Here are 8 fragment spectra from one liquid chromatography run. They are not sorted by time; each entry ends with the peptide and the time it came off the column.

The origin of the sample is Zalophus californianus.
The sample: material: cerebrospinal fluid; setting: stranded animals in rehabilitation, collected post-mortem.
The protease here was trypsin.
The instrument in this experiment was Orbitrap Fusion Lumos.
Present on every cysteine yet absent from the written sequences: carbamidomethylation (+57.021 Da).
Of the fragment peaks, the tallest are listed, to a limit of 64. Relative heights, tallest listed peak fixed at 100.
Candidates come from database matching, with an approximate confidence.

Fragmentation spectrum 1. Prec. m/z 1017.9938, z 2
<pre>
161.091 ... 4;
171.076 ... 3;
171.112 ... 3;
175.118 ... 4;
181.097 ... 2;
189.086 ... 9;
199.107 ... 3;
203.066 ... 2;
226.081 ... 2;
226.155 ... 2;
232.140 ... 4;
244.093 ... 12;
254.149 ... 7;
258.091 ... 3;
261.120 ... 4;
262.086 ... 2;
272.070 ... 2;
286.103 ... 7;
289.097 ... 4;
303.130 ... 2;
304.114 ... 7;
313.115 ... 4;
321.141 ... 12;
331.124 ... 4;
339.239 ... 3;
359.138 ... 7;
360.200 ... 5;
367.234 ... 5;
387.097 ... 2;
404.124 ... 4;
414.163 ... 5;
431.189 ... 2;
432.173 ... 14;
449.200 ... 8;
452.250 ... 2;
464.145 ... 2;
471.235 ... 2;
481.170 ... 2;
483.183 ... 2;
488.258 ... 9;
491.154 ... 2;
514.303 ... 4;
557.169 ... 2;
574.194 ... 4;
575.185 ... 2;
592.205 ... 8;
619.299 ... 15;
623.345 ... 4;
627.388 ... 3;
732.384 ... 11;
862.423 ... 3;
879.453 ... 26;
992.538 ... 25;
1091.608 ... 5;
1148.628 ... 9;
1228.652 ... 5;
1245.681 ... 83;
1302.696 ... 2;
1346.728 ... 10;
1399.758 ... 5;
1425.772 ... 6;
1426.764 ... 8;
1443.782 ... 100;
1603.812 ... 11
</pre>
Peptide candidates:
1. TSDQCPTPGVIFLMQQGR (prob. 0.99)
Fragment ions:
<pre>
161.091 ... 4 "a2";
171.076 ... 3 "b2-18";
171.112 ... 3 "internal PT-28";
175.118 ... 4 "y1";
181.097 ... 2 "internal PT-18";
189.086 ... 9 "b2";
199.107 ... 3 "internal PT";
203.066 ... 2 "internal SD";
226.081 ... 2 "unassigned";
226.155 ... 2 "unassigned";
232.140 ... 4 "y2";
244.093 ... 12 "internal DQ";
254.149 ... 7 "internal PGV";
258.091 ... 3 "internal CP";
261.120 ... 4 "unassigned";
262.086 ... 2 "unassigned";
272.070 ... 2 "unassigned";
286.103 ... 7 "b3-18";
289.097 ... 4 "internal QC";
303.130 ... 2 "unassigned";
304.114 ... 7 "b3";
313.115 ... 4 "internal SDQ-18";
321.141 ... 12 "unassigned";
331.124 ... 4 "internal SDQ";
339.239 ... 3 "unassigned";
359.138 ... 7 "internal CPT";
360.200 ... 5 "y3";
367.234 ... 5 "internal PGVI";
387.097 ... 2 "unassigned";
404.124 ... 4 "internal DQC";
414.163 ... 5 "b4-18";
431.189 ... 2 "unassigned";
432.173 ... 14 "b4";
449.200 ... 8 "unassigned";
452.250 ... 2 "internal PTPGV";
464.145 ... 2 "unassigned";
471.235 ... 2 "y4-17";
481.170 ... 2 "unassigned";
483.183 ... 2 "unassigned";
488.258 ... 9 "y4";
491.154 ... 2 "internal SDQC";
514.303 ... 4 "internal PGVIF";
557.169 ... 2 "unassigned";
574.194 ... 4 "b5-18";
575.185 ... 2 "unassigned";
592.205 ... 8 "b5";
619.299 ... 15 "y5";
623.345 ... 4 "y11(2+)";
627.388 ... 3 "internal PGVIFL";
732.384 ... 11 "y6";
862.423 ... 3 "y7-17";
879.453 ... 26 "y7";
992.538 ... 25 "y8";
1091.608 ... 5 "y9";
1148.628 ... 9 "y10";
1228.652 ... 5 "y11-17";
1245.681 ... 83 "y11";
1302.696 ... 2 "unassigned";
1346.728 ... 10 "y12";
1399.758 ... 5 "unassigned";
1425.772 ... 6 "y13-18";
1426.764 ... 8 "y13-17";
1443.782 ... 100 "y13";
1603.812 ... 11 "y14"
</pre>
Eluted at 67.6 min

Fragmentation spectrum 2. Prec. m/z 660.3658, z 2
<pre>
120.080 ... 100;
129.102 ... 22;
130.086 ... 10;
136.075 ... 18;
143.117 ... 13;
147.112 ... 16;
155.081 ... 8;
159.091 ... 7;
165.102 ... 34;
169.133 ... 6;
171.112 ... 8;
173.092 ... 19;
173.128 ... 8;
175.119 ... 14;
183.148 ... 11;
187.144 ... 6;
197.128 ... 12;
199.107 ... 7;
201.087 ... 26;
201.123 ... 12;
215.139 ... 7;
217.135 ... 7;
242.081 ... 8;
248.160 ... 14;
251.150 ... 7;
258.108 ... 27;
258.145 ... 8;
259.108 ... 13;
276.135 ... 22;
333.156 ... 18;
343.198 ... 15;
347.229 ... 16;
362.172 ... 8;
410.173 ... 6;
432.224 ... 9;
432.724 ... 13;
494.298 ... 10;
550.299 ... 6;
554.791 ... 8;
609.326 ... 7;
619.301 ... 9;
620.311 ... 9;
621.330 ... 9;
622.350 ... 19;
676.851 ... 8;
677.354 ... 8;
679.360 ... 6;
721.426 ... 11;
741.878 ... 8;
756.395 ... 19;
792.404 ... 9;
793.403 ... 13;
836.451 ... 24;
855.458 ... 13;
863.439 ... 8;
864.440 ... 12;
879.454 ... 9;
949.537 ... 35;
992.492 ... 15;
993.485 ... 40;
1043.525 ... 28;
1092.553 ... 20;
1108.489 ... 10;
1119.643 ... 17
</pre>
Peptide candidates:
1. AEGILDVFQTVK (prob. 0.98)
Fragment ions:
<pre>
120.080 ... 100 "immonium F";
129.102 ... 22 "y1-18";
130.086 ... 10 "y1-17";
136.075 ... 18 "unassigned";
143.117 ... 13 "unassigned";
147.112 ... 16 "y1";
155.081 ... 8 "unassigned";
159.091 ... 7 "unassigned";
165.102 ... 34 "unassigned";
169.133 ... 6 "unassigned";
171.112 ... 8 "unassigned";
173.092 ... 19 "a2";
173.128 ... 8 "unassigned";
175.119 ... 14 "unassigned";
183.148 ... 11 "unassigned";
187.144 ... 6 "unassigned";
197.128 ... 12 "unassigned";
199.107 ... 7 "unassigned";
201.087 ... 26 "b2";
201.123 ... 12 "unassigned";
215.139 ... 7 "unassigned";
217.135 ... 7 "unassigned";
242.081 ... 8 "unassigned";
248.160 ... 14 "unassigned";
251.150 ... 7 "unassigned";
258.108 ... 27 "b3";
258.145 ... 8 "unassigned";
259.108 ... 13 "unassigned";
276.135 ... 22 "unassigned";
333.156 ... 18 "unassigned";
343.198 ... 15 "unassigned";
347.229 ... 16 "y3";
362.172 ... 8 "internal DVF";
410.173 ... 6 "unassigned";
432.224 ... 9 "unassigned";
432.724 ... 13 "unassigned";
494.298 ... 10 "unassigned";
550.299 ... 6 "unassigned";
554.791 ... 8 "unassigned";
609.326 ... 7 "unassigned";
619.301 ... 9 "unassigned";
620.311 ... 9 "unassigned";
621.330 ... 9 "unassigned";
622.350 ... 19 "y5";
676.851 ... 8 "unassigned";
677.354 ... 8 "unassigned";
679.360 ... 6 "unassigned";
721.426 ... 11 "y6";
741.878 ... 8 "unassigned";
756.395 ... 19 "unassigned";
792.404 ... 9 "unassigned";
793.403 ... 13 "unassigned";
836.451 ... 24 "y7";
855.458 ... 13 "unassigned";
863.439 ... 8 "unassigned";
864.440 ... 12 "unassigned";
879.454 ... 9 "unassigned";
949.537 ... 35 "y8";
992.492 ... 15 "unassigned";
993.485 ... 40 "unassigned";
1043.525 ... 28 "unassigned";
1092.553 ... 20 "unassigned";
1108.489 ... 10 "unassigned";
1119.643 ... 17 "y10"
</pre>
Probable co-eluting peptide: FQGMVFDFVTK/2 at m/z 659.83, with y2 248.160, b2 276.135, b3 333.156, y4 494.298, y5 609.326, y6 756.395, y7 855.458, y9 1043.525
Eluted at 69.8 min

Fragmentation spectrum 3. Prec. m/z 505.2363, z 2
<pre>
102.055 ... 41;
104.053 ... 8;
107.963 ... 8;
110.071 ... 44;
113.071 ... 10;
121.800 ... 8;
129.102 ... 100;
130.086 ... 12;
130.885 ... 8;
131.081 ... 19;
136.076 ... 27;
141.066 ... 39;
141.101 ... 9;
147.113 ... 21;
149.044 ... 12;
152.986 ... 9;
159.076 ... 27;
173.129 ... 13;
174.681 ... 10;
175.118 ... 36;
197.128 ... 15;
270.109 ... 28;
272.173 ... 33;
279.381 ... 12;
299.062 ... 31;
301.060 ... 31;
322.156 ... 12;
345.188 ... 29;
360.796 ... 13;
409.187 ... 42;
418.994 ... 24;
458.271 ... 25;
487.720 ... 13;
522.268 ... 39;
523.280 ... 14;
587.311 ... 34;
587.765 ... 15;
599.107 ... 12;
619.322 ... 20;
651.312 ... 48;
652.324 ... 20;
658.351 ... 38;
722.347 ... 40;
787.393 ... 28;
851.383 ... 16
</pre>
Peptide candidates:
1. GTEAELSM(ox)R (prob. 0.99)
Fragment ions:
<pre>
102.055 ... 41 "immonium E";
104.053 ... 8 "immonium M";
107.963 ... 8 "unassigned";
110.071 ... 44 "unassigned";
113.071 ... 10 "unassigned";
121.800 ... 8 "unassigned";
129.102 ... 100 "unassigned";
130.086 ... 12 "unassigned";
130.885 ... 8 "unassigned";
131.081 ... 19 "a2";
136.076 ... 27 "unassigned";
141.066 ... 39 "b2-18";
141.101 ... 9 "unassigned";
147.113 ... 21 "unassigned";
149.044 ... 12 "unassigned";
152.986 ... 9 "unassigned";
159.076 ... 27 "b2";
173.129 ... 13 "unassigned";
174.681 ... 10 "unassigned";
175.118 ... 36 "y1";
197.128 ... 15 "unassigned";
270.109 ... 28 "b3-18";
272.173 ... 33 "unassigned";
279.381 ... 12 "unassigned";
299.062 ... 31 "unassigned";
301.060 ... 31 "unassigned";
322.156 ... 12 "y2";
345.188 ... 29 "y3-64";
360.796 ... 13 "unassigned";
409.187 ... 42 "y3";
418.994 ... 24 "unassigned";
458.271 ... 25 "y4-64";
487.720 ... 13 "unassigned";
522.268 ... 39 "y4";
523.280 ... 14 "unassigned";
587.311 ... 34 "y5-64";
587.765 ... 15 "unassigned";
599.107 ... 12 "unassigned";
619.322 ... 20 "unassigned";
651.312 ... 48 "y5";
652.324 ... 20 "unassigned";
658.351 ... 38 "y6-64";
722.347 ... 40 "y6";
787.393 ... 28 "y7-64";
851.383 ... 16 "y7"
</pre>
Eluted at 25.2 min

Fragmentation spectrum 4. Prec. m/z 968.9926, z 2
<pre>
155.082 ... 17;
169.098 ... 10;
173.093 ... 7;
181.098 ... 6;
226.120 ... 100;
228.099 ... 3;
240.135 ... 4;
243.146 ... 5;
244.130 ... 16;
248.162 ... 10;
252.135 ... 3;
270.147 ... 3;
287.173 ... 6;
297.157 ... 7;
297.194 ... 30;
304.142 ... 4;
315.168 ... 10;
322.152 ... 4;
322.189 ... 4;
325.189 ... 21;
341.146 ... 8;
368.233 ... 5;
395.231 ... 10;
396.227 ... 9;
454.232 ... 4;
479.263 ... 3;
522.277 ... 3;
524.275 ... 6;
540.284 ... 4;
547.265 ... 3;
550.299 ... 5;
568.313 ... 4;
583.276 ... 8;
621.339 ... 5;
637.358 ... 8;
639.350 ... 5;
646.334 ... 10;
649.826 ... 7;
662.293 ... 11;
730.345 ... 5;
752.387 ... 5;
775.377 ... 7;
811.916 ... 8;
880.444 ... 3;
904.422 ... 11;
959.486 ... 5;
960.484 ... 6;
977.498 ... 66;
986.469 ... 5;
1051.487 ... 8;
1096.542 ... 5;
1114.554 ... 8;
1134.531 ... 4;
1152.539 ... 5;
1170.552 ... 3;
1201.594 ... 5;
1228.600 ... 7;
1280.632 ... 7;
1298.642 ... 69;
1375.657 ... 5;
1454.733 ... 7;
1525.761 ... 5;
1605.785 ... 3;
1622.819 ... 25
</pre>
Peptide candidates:
1. ATAAPAGVPSHPQDLEFTK (prob. 0.99)
Fragment ions:
<pre>
155.082 ... 17 "b2-18";
169.098 ... 10 "internal AP";
173.093 ... 7 "b2";
181.098 ... 6 "unassigned";
226.120 ... 100 "b3-18";
228.099 ... 3 "unassigned";
240.135 ... 4 "internal AAP";
243.146 ... 5 "unassigned";
244.130 ... 16 "b3";
248.162 ... 10 "y2";
252.135 ... 3 "unassigned";
270.147 ... 3 "unassigned";
287.173 ... 6 "a4";
297.157 ... 7 "b4-18";
297.194 ... 30 "unassigned";
304.142 ... 4 "internal PSH-18";
315.168 ... 10 "b4";
322.152 ... 4 "internal PSH";
322.189 ... 4 "unassigned";
325.189 ... 21 "internal PAGV";
341.146 ... 8 "internal PQD";
368.233 ... 5 "unassigned";
395.231 ... 10 "y3";
396.227 ... 9 "unassigned";
454.232 ... 4 "internal PQDL";
479.263 ... 3 "unassigned";
522.277 ... 3 "unassigned";
524.275 ... 6 "y4";
540.284 ... 4 "b7";
547.265 ... 3 "internal PSHPQ";
550.299 ... 5 "unassigned";
568.313 ... 4 "unassigned";
583.276 ... 8 "internal PQDLE";
621.339 ... 5 "b8-18";
637.358 ... 8 "y5";
639.350 ... 5 "b8";
646.334 ... 10 "unassigned";
649.826 ... 7 "y11(2+)";
662.293 ... 11 "internal PSHPQD";
730.345 ... 5 "internal PQDLEF";
752.387 ... 5 "y6";
775.377 ... 7 "unassigned";
811.916 ... 8 "y15(2+)";
880.444 ... 3 "y7";
904.422 ... 11 "unassigned";
959.486 ... 5 "y8-18";
960.484 ... 6 "y8-18 M+1";
977.498 ... 66 "y8";
986.469 ... 5 "unassigned";
1051.487 ... 8 "unassigned";
1096.542 ... 5 "y9-18";
1114.554 ... 8 "y9";
1134.531 ... 4 "unassigned";
1152.539 ... 5 "unassigned";
1170.552 ... 3 "unassigned";
1201.594 ... 5 "y10";
1228.600 ... 7 "unassigned";
1280.632 ... 7 "y11-18";
1298.642 ... 69 "y11";
1375.657 ... 5 "unassigned";
1454.733 ... 7 "y13";
1525.761 ... 5 "y14";
1605.785 ... 3 "y15-17";
1622.819 ... 25 "y15"
</pre>
Eluted at 46.0 min

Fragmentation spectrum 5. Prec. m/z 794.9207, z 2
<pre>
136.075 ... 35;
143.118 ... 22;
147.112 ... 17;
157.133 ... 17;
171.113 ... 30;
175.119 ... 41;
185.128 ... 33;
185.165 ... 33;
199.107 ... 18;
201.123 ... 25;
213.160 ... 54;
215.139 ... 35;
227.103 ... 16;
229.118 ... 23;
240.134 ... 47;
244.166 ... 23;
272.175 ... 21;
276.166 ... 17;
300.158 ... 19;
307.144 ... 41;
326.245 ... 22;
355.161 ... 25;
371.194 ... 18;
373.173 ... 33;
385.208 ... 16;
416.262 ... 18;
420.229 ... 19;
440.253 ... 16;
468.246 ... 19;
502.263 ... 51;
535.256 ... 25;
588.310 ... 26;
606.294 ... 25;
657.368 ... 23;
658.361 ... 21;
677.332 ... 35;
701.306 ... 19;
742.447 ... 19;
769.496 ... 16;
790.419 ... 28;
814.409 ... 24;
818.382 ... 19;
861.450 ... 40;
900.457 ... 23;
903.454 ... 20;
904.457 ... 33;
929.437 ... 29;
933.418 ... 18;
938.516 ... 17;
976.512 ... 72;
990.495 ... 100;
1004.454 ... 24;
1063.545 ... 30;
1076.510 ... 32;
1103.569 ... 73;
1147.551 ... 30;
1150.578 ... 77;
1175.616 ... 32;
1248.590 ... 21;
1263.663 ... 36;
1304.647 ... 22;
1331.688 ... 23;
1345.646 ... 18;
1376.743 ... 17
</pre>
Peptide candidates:
1. EKDILEALAADLCK (prob. 0.99)
Fragment ions:
<pre>
136.075 ... 35 "unassigned";
143.118 ... 22 "unassigned";
147.112 ... 17 "y1";
157.133 ... 17 "unassigned";
171.113 ... 30 "unassigned";
175.119 ... 41 "unassigned";
185.128 ... 33 "unassigned";
185.165 ... 33 "unassigned";
199.107 ... 18 "unassigned";
201.123 ... 25 "unassigned";
213.160 ... 54 "unassigned";
215.139 ... 35 "unassigned";
227.103 ... 16 "unassigned";
229.118 ... 23 "unassigned";
240.134 ... 47 "b2-18";
244.166 ... 23 "unassigned";
272.175 ... 21 "unassigned";
276.166 ... 17 "unassigned";
300.158 ... 19 "internal ADL";
307.144 ... 41 "y2";
326.245 ... 22 "unassigned";
355.161 ... 25 "b3-18";
371.194 ... 18 "internal LAAD";
373.173 ... 33 "b3";
385.208 ... 16 "internal EALA";
416.262 ... 18 "unassigned";
420.229 ... 19 "y3";
440.253 ... 16 "unassigned";
468.246 ... 19 "b4-18";
502.263 ... 51 "unassigned";
535.256 ... 25 "y4";
588.310 ... 26 "unassigned";
606.294 ... 25 "y5";
657.368 ... 23 "unassigned";
658.361 ... 21 "unassigned";
677.332 ... 35 "y6";
701.306 ... 19 "unassigned";
742.447 ... 19 "unassigned";
769.496 ... 16 "unassigned";
790.419 ... 28 "y7";
814.409 ... 24 "unassigned";
818.382 ... 19 "unassigned";
861.450 ... 40 "y8";
900.457 ... 23 "unassigned";
903.454 ... 20 "unassigned";
904.457 ... 33 "unassigned";
929.437 ... 29 "unassigned";
933.418 ... 18 "unassigned";
938.516 ... 17 "unassigned";
976.512 ... 72 "unassigned";
990.495 ... 100 "y9";
1004.454 ... 24 "unassigned";
1063.545 ... 30 "unassigned";
1076.510 ... 32 "unassigned";
1103.569 ... 73 "y10";
1147.551 ... 30 "unassigned";
1150.578 ... 77 "unassigned";
1175.616 ... 32 "unassigned";
1248.590 ... 21 "unassigned";
1263.663 ... 36 "unassigned";
1304.647 ... 22 "unassigned";
1331.688 ... 23 "y12";
1345.646 ... 18 "unassigned";
1376.743 ... 17 "unassigned"
</pre>
Eluted at 71.0 min

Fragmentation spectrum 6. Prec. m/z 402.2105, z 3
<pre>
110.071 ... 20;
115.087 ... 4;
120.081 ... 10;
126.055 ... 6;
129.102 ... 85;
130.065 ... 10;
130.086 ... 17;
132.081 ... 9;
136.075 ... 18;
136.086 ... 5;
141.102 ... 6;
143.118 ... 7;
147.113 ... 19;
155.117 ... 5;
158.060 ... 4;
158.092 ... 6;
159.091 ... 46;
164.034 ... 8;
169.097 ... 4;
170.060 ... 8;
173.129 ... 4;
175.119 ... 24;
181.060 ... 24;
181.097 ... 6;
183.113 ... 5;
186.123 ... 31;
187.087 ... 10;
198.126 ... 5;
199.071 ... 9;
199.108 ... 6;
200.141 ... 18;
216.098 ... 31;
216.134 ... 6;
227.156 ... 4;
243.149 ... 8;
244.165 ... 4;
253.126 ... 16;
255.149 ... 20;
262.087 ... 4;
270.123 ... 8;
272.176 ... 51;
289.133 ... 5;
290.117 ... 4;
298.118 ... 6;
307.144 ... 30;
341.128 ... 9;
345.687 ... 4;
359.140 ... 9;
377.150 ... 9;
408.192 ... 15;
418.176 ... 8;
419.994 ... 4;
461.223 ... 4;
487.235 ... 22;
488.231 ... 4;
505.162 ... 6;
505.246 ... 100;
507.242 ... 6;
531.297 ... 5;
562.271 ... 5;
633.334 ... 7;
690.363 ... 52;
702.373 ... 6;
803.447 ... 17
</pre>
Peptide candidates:
1. SQWIGKPTCK (prob. 0.99)
Fragment ions:
<pre>
110.071 ... 20 "unassigned";
115.087 ... 4 "unassigned";
120.081 ... 10 "unassigned";
126.055 ... 6 "unassigned";
129.102 ... 85 "y1-18";
130.065 ... 10 "unassigned";
130.086 ... 17 "y1-17";
132.081 ... 9 "unassigned";
136.075 ... 18 "unassigned";
136.086 ... 5 "unassigned";
141.102 ... 6 "unassigned";
143.118 ... 7 "unassigned";
147.113 ... 19 "y1";
155.117 ... 5 "unassigned";
158.060 ... 4 "unassigned";
158.092 ... 6 "unassigned";
159.091 ... 46 "immonium W";
164.034 ... 8 "unassigned";
169.097 ... 4 "unassigned";
170.060 ... 8 "unassigned";
173.129 ... 4 "unassigned";
175.119 ... 24 "unassigned";
181.060 ... 24 "unassigned";
181.097 ... 6 "internal PT-18";
183.113 ... 5 "unassigned";
186.123 ... 31 "internal GK";
187.087 ... 10 "unassigned";
198.126 ... 5 "unassigned";
199.071 ... 9 "b2-17";
199.108 ... 6 "internal PT";
200.141 ... 18 "unassigned";
216.098 ... 31 "b2";
216.134 ... 6 "unassigned";
227.156 ... 4 "unassigned";
243.149 ... 8 "unassigned";
244.165 ... 4 "unassigned";
253.126 ... 16 "y4(2+)";
255.149 ... 20 "unassigned";
262.087 ... 4 "internal TC";
270.123 ... 8 "unassigned";
272.176 ... 51 "unassigned";
289.133 ... 5 "y2-18";
290.117 ... 4 "y2-17";
298.118 ... 6 "unassigned";
307.144 ... 30 "y2";
341.128 ... 9 "internal PTC-18";
345.687 ... 4 "y6(2+)";
359.140 ... 9 "internal PTC";
377.150 ... 9 "unassigned";
408.192 ... 15 "y3";
418.176 ... 8 "unassigned";
419.994 ... 4 "unassigned";
461.223 ... 4 "unassigned";
487.235 ... 22 "y4-18";
488.231 ... 4 "unassigned";
505.162 ... 6 "unassigned";
505.246 ... 100 "y4";
507.242 ... 6 "unassigned";
531.297 ... 5 "unassigned";
562.271 ... 5 "unassigned";
633.334 ... 7 "unassigned";
690.363 ... 52 "y6";
702.373 ... 6 "unassigned";
803.447 ... 17 "y7"
</pre>
Eluted at 28.5 min

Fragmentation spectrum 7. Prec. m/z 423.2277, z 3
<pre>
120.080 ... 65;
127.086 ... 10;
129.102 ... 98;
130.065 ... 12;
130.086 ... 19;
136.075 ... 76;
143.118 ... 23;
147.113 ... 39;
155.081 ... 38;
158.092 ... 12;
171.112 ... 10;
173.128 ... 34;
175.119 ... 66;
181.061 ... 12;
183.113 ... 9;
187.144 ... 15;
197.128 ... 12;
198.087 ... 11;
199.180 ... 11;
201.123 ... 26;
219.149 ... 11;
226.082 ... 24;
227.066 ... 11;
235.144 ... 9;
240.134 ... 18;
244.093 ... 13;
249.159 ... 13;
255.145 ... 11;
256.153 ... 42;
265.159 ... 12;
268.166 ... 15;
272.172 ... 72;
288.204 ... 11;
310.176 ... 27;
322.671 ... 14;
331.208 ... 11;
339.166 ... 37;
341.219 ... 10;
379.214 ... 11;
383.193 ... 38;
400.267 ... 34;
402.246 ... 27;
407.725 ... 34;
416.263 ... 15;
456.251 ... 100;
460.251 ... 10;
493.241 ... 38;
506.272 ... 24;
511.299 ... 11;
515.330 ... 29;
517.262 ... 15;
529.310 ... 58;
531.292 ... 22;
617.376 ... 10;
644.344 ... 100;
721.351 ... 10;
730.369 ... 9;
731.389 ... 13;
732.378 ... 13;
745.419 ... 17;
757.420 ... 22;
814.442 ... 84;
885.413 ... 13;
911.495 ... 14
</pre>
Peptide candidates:
1. QDLPGLDEKPR (prob. 0.99)
Fragment ions:
<pre>
120.080 ... 65 "unassigned";
127.086 ... 10 "internal PG-28";
129.102 ... 98 "unassigned";
130.065 ... 12 "unassigned";
130.086 ... 19 "unassigned";
136.075 ... 76 "unassigned";
143.118 ... 23 "internal GL-28";
147.113 ... 39 "unassigned";
155.081 ... 38 "internal PG";
158.092 ... 12 "y1-17";
171.112 ... 10 "internal GL";
173.128 ... 34 "unassigned";
175.119 ... 66 "y1";
181.061 ... 12 "unassigned";
183.113 ... 9 "unassigned";
187.144 ... 15 "unassigned";
197.128 ... 12 "unassigned";
198.087 ... 11 "unassigned";
199.180 ... 11 "unassigned";
201.123 ... 26 "unassigned";
219.149 ... 11 "unassigned";
226.082 ... 24 "b2-18";
227.066 ... 11 "b2-17";
235.144 ... 9 "unassigned";
240.134 ... 18 "unassigned";
244.093 ... 13 "b2";
249.159 ... 13 "unassigned";
255.145 ... 11 "y2-17";
256.153 ... 42 "y4-18(2+)";
265.159 ... 12 "y4(2+)";
268.166 ... 15 "internal LPG";
272.172 ... 72 "y2";
288.204 ... 11 "unassigned";
310.176 ... 27 "unassigned";
322.671 ... 14 "y5(2+)";
331.208 ... 11 "unassigned";
339.166 ... 37 "b3-18";
341.219 ... 10 "unassigned";
379.214 ... 11 "y6(2+)";
383.193 ... 38 "internal DLPG";
400.267 ... 34 "y3";
402.246 ... 27 "unassigned";
407.725 ... 34 "y7(2+)";
416.263 ... 15 "unassigned";
456.251 ... 100 "y8(2+)";
460.251 ... 10 "unassigned";
493.241 ... 38 "b5-18";
506.272 ... 24 "unassigned";
511.299 ... 11 "y4-18";
515.330 ... 29 "unassigned";
517.262 ... 15 "unassigned";
529.310 ... 58 "y4";
531.292 ... 22 "unassigned";
617.376 ... 10 "unassigned";
644.344 ... 100 "unassigned";
721.351 ... 10 "b7-18";
730.369 ... 9 "unassigned";
731.389 ... 13 "unassigned";
732.378 ... 13 "unassigned";
745.419 ... 17 "unassigned";
757.420 ... 22 "y6";
814.442 ... 84 "y7";
885.413 ... 13 "unassigned";
911.495 ... 14 "y8"
</pre>
Eluted at 37.0 min

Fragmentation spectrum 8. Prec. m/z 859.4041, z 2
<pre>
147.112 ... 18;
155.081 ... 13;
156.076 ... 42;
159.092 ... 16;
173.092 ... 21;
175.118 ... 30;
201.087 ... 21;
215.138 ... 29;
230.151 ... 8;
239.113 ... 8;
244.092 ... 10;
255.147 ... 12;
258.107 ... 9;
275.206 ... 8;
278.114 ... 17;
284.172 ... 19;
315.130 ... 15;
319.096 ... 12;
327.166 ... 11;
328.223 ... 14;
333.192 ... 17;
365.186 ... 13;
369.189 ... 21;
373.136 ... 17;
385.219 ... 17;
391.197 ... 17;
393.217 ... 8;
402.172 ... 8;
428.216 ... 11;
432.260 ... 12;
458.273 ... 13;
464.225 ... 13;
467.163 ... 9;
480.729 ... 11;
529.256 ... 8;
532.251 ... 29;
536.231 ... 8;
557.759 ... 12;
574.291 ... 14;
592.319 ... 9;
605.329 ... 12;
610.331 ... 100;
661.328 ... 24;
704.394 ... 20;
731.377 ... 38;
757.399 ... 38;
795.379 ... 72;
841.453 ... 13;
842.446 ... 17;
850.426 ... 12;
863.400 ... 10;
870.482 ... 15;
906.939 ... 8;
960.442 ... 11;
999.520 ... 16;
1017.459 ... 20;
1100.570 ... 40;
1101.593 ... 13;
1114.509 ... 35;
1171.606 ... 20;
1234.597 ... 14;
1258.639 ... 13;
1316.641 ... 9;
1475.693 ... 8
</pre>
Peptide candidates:
1. AEGDSSATELFPQTHK (prob. 0.99)
Fragment ions:
<pre>
147.112 ... 18 "y1";
155.081 ... 13 "unassigned";
156.076 ... 42 "unassigned";
159.092 ... 16 "unassigned";
173.092 ... 21 "a2";
175.118 ... 30 "unassigned";
201.087 ... 21 "b2";
215.138 ... 29 "unassigned";
230.151 ... 8 "unassigned";
239.113 ... 8 "unassigned";
244.092 ... 10 "unassigned";
255.147 ... 12 "unassigned";
258.107 ... 9 "b3";
275.206 ... 8 "unassigned";
278.114 ... 17 "unassigned";
284.172 ... 19 "y2";
315.130 ... 15 "unassigned";
319.096 ... 12 "unassigned";
327.166 ... 11 "internal PQT";
328.223 ... 14 "unassigned";
333.192 ... 17 "unassigned";
365.186 ... 13 "unassigned";
369.189 ... 21 "unassigned";
373.136 ... 17 "b4";
385.219 ... 17 "y3";
391.197 ... 17 "unassigned";
393.217 ... 8 "unassigned";
402.172 ... 8 "unassigned";
428.216 ... 11 "unassigned";
432.260 ... 12 "unassigned";
458.273 ... 13 "unassigned";
464.225 ... 13 "internal PQTH";
467.163 ... 9 "unassigned";
480.729 ... 11 "unassigned";
529.256 ... 8 "unassigned";
532.251 ... 29 "unassigned";
536.231 ... 8 "unassigned";
557.759 ... 12 "unassigned";
574.291 ... 14 "unassigned";
592.319 ... 9 "y5-18";
605.329 ... 12 "unassigned";
610.331 ... 100 "y5";
661.328 ... 24 "unassigned";
704.394 ... 20 "unassigned";
731.377 ... 38 "unassigned";
757.399 ... 38 "y6";
795.379 ... 72 "unassigned";
841.453 ... 13 "unassigned";
842.446 ... 17 "unassigned";
850.426 ... 12 "unassigned";
863.400 ... 10 "unassigned";
870.482 ... 15 "y7";
906.939 ... 8 "unassigned";
960.442 ... 11 "unassigned";
999.520 ... 16 "y8";
1017.459 ... 20 "unassigned";
1100.570 ... 40 "y9";
1101.593 ... 13 "unassigned";
1114.509 ... 35 "unassigned";
1171.606 ... 20 "y10";
1234.597 ... 14 "unassigned";
1258.639 ... 13 "y11";
1316.641 ... 9 "unassigned";
1475.693 ... 8 "unassigned"
</pre>
Eluted at 41.0 min